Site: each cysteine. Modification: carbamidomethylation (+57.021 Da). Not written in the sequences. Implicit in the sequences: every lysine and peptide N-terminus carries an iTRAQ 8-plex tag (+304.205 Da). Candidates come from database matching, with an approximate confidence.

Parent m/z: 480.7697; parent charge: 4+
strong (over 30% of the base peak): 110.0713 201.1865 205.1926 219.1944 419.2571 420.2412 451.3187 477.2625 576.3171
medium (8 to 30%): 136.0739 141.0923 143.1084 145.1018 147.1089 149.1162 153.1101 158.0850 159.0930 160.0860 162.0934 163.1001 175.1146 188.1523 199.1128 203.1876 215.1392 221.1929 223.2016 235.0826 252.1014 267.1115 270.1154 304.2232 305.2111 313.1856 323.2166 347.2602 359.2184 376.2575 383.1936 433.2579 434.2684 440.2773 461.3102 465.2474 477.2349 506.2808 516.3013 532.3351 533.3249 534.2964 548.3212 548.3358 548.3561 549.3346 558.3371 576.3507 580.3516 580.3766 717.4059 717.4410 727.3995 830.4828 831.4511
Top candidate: DGVIEASINHEK (prob. 0.99)
Theoretical neutral mass: 1919.0574 Da
Precursor error: -4.0 ppm
Intensity explained: 30%
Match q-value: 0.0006
Protein match: PCI domain-containing protein (PSMD3, A0ABI7ZCA6)
Residues: 396-407
Protein's organism: Felis catus
Peak labels:
- 110.0713: Imm-H
- 305.2111: intact tag
- 359.2184: y3++
- 420.2412: b1+
- 451.3187: y1+
- 477.2625: b2+
- 516.3013: y6++
- 548.3358: a3+
- 580.3516: y2+
- 717.4059: y3+
- 831.4511: y4+

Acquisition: The sample is from Felis catus. The sample: time: 7 days post-infection. The enzyme used for digestion was trypsin. What were the spectra measured on? TripleTOF 5600.